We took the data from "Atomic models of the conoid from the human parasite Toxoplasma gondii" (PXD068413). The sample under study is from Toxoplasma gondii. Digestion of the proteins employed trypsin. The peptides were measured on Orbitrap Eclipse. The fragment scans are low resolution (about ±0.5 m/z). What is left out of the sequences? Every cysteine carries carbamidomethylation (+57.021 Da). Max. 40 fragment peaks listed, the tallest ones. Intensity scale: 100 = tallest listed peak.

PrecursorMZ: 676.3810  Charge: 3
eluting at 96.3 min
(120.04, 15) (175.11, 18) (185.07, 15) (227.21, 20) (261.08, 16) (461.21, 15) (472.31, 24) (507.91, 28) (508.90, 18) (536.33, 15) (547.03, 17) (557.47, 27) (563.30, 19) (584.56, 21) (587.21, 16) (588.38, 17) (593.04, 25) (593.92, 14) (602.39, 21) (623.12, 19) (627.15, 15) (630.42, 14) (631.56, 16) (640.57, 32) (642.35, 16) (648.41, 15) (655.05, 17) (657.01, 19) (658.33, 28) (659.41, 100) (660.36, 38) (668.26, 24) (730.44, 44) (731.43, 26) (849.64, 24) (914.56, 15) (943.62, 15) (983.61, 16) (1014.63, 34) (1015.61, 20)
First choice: LLVQPSYAAAVAIAGAAVADR
Probability correct: 90%
Molecular formula: C91H151N25O27
Calculated monoisotopic mass: 2026.1211 Da
Intensity explained: 50%
Source protein: Transmembrane protein (TGME49_258590, S8F3Z0)
Residues: 688-708
Taxon: Toxoplasma gondii
Neutral mass: 2026.121 Da
Residues the ladder does not order: V3-A9, A16-D20
Peaks accounted for: 659.41 (y7), 730.44 (y8), 660.36 (y7 M+1), 1014.63 (b10), 640.57 (b13-H2O 2+), 557.47 (b11 2+), 731.43 (y8 M+1), 593.04 (b12 2+), 602.39 (y6), 227.21 (b2), 1015.61 (b10 M+1), 175.11 (y1), 642.35 (y7-NH3), 914.56 (y10), 943.62 (b9)